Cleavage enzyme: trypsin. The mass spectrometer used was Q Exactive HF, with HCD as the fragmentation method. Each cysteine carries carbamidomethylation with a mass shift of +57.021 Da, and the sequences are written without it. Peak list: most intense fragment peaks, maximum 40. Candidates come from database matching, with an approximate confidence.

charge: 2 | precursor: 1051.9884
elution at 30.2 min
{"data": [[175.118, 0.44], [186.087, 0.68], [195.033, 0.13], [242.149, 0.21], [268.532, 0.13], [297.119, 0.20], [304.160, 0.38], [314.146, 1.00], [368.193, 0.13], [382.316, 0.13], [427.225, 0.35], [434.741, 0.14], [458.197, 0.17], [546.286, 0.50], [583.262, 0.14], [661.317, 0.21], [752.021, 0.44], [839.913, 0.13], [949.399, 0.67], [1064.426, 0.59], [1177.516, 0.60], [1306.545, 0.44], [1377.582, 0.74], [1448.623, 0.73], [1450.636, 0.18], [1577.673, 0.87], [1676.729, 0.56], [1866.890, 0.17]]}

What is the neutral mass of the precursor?
2101.962 Da, calculated as (m/z − 1.00728) × 2.

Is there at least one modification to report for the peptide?
No, nothing to report.

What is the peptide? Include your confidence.
GQQLVEAAEIDCQDLEER
How sure: 0.99
Other contenders: none in contention

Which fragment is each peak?
175.118  y1
304.160  y2
546.286  y4
661.317  y5
949.399  y7
1064.426  y8
1177.516  y9
1306.545  y10
1377.582  y11
1448.623  y12
1577.673  y13
1676.729  y14
186.087  b2
314.146  b3
427.225  b4
297.119  b3-NH3
242.149  internal-QL

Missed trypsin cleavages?
Missed cleavages: none.